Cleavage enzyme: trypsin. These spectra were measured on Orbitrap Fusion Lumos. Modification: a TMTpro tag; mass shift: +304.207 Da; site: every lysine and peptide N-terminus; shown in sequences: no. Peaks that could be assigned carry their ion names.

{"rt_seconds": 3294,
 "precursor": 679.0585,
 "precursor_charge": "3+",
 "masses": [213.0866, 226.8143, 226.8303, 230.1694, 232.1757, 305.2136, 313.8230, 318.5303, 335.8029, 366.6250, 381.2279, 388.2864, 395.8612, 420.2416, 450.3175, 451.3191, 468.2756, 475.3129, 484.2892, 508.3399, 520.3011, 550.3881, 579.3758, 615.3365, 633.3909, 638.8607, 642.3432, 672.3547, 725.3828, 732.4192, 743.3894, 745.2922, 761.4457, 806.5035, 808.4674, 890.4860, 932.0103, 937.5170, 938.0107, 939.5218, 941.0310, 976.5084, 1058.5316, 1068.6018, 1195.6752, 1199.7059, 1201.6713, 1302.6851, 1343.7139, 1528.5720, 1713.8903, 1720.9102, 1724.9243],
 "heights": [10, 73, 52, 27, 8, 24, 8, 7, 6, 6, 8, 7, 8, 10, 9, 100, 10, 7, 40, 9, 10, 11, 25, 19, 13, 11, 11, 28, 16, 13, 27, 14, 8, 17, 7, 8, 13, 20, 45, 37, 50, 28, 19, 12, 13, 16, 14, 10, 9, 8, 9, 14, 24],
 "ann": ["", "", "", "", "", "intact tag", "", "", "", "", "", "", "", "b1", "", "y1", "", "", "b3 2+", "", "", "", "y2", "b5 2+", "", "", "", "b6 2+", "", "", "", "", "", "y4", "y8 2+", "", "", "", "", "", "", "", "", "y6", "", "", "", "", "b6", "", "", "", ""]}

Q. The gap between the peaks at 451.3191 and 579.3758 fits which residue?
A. The gap amounts to 128.0567; the matching residue is glutamine (Q) at residue mass 128.0586.

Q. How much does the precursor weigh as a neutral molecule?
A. Using (m/z − 1.00728) × 3, the mass is 2034.154 Da.

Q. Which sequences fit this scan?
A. DKN[Deamidated]FDNIQK [99%]

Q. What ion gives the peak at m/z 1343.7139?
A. Ion b6 is the peak at m/z 1343.7139: the first 6 residues (DKNFDN), charge 1+.

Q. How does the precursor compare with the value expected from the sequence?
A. Using the theoretical m/z of 679.0595, one obtains an error of -1.5 ppm.